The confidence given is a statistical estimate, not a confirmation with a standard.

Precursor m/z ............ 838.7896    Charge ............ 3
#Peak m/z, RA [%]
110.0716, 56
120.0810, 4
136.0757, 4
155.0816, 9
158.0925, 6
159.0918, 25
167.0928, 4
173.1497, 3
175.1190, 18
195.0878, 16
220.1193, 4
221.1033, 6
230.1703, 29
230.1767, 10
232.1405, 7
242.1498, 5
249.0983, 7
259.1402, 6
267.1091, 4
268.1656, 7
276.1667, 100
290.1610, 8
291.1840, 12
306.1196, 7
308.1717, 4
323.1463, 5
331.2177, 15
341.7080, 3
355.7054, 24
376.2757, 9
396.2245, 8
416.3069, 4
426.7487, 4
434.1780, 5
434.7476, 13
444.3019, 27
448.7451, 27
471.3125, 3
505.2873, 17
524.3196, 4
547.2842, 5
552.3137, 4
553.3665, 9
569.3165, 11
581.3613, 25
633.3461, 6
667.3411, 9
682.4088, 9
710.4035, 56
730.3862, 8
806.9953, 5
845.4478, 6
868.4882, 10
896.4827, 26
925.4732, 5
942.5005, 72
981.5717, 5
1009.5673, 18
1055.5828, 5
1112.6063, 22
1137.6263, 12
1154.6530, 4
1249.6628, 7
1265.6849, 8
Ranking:
1) (tmt)-TLHEWLQQHGIPGLQGVDTR: 99%
Explained intensity: 87%
Source protein: Multifunctional protein CAD (CAD, P27708)
Measured neutral mass: 2513.347 Da
Fragment assignments: y2 at 276.1667; y9 at 942.5005; b4 at 710.4035; Imm-H at 110.0716; whole tag at 230.1703; b2 at 444.3019; b5²⁺ at 448.7451; b5 at 896.4827; Imm-W at 159.0918; b3 at 581.3613; b4²⁺ at 355.7054; y11 at 1112.6063; b6 at 1009.5673; y1 at 175.1190; b6²⁺ at 505.2873; HG internal at 195.0878; b1 at 331.2177; b7 at 1137.6263; b3²⁺ at 291.1840; b7²⁺ at 569.3165; a5 at 868.4882; a3 at 553.3665; a4 at 682.4088; PG internal at 155.0816; b10²⁺ at 730.3862; PGLQ internal at 396.2245; b8 at 1265.6849; GIP internal at 268.1656; HE-H2O internal at 249.0983; y12 at 1249.6628; y1-NH3 at 158.0925; y2-NH3 at 259.1402; y8 at 845.4478; b8²⁺ at 633.3461; y9-NH3 at 925.4732; y10 at 1055.5828; QHG internal at 323.1463; LQ internal at 242.1498; y5 at 547.2842; a6 at 981.5717; PGLQGV internal at 552.3137; a2 at 416.3069; HGI internal at 308.1717; HE internal at 267.1091; HG-CO internal at 167.0928

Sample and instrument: The sample was sourced from Homo sapiens. Experimental condition: run type: fraction series; material: cells; fraction: 7. The digesting enzyme was trypsin. Spectra from Q Exactive HF, fragmentation method HCD.